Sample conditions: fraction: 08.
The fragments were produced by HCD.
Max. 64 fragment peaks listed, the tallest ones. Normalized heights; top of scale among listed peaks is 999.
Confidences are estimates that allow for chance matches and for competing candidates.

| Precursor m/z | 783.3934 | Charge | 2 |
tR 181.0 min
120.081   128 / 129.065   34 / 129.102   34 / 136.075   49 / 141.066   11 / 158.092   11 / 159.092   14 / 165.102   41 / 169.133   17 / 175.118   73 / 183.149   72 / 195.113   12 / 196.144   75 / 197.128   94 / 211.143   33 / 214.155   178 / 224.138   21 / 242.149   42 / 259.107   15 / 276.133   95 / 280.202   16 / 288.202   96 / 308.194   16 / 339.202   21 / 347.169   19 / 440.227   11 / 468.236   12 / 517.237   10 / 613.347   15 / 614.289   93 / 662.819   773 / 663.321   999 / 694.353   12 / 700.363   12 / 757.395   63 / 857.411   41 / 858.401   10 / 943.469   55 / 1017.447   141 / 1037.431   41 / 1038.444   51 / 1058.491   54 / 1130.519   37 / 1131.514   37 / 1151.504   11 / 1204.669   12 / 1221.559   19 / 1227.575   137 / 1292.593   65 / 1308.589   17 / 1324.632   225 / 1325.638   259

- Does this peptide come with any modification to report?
  Yes, the peptide has carbamidomethylation on C6.

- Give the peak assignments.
  175.118: y1
288.202: y2
694.353: y5
857.411: y6
1017.447: y7
1130.519: y8
1227.575: y9
614.289: y9++
1324.632: y10
662.819: y10++
242.149: b2
339.202: b3
158.092: y1-NH3
224.138: b2-H2O
1131.514: b9-H2O
214.155: a2
183.149: internal-LP-CO
195.113: internal-PP
211.143: internal-LP
308.194: internal-LPP
136.075: immonium Y
663.321: y10++ iso1
1325.638: y10 iso1

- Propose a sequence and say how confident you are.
  QLPPIC(cam)YNYEIR
Confidence in the match: 99%

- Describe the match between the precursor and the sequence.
  Expected m/z 783.3927; deviation +0.9 ppm.

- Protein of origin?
  Mucin-5AC (MUC5AC, P98088), residues 1656 to 1667.

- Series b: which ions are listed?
  b2 and b3.